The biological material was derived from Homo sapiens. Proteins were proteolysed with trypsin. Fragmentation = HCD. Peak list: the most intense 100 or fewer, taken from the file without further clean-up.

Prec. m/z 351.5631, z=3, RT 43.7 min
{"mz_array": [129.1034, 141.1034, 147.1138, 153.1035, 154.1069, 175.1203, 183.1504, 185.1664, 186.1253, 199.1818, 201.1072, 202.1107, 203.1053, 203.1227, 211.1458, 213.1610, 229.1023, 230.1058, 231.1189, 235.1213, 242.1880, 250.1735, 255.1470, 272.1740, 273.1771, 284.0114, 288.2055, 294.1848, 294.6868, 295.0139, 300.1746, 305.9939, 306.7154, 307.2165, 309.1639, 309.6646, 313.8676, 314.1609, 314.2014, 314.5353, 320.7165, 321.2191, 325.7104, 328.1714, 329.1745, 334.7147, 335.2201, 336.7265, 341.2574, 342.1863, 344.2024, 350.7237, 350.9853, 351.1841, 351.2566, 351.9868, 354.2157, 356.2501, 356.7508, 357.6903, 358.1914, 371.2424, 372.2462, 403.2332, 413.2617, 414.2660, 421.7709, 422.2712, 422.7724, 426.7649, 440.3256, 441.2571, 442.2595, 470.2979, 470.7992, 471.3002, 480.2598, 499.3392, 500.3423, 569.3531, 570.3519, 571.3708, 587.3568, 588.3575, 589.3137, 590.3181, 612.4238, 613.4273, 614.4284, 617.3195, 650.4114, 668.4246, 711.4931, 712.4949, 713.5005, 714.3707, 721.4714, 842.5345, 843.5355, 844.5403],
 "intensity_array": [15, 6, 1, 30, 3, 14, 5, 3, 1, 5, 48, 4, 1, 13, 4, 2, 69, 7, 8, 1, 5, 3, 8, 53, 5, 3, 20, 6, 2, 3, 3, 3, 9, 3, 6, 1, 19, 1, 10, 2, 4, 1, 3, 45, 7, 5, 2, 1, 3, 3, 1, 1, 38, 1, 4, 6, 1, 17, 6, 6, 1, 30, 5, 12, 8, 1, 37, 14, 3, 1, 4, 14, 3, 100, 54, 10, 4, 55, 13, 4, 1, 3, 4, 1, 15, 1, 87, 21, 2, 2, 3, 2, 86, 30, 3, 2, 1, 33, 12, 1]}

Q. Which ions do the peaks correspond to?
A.
175.1203 y1 +R
272.1740 y2 +P
371.2424 y3 +V
186.1253 y3^2
499.3392 y4 +K
250.1735 y4^2
612.4238 y5 +L
306.7154 y5^2
711.4931 y6 +V
356.2501 y6^2
842.5345 y7 +M
421.7709 y7^2
470.2979 y8^2 +P
313.8676 y8^3
211.1458 b2 +LP
342.1863 b3 +M
441.2571 b4 +V
255.1470 y2-NH3
354.2157 y3-NH3
413.2617 y7-NH3^2
183.1504 a2
185.1664 int. VL-CO
201.1072 int. PM-CO
203.1227 int. MV-CO
213.1610 int. VL
229.1023 int. PM
231.1189 int. MV
242.1880 int. LK
328.1714 int. PMV
341.2574 int. VLK
344.2024 int. MVL
440.3256 int. VLKV
569.3531 int. PMVLK
668.4246 int. PMVLKV
202.1107 int. PM-CO+i
230.1058 int. PM+i
273.1771 y2+i
307.2165 y5^2+i
314.2014 y8^3+i
314.5353 y8^3+2i
329.1745 int. PMV+i
356.7508 y6^2+i
372.2462 y3+i
422.2712 y7^2+i
422.7724 y7^2+2i
442.2595 b4+i
470.7992 y8^2+i
471.3002 y8^2+2i
500.3423 y4+i
570.3519 int. PMVLK+i
613.4273 y5+i
614.4284 y5+2i
712.4949 y6+i
713.5005 y6+2i
843.5355 y7+i
844.5403 y7+2i

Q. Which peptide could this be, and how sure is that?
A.
1. LPMVLKVPR (very high, 99%)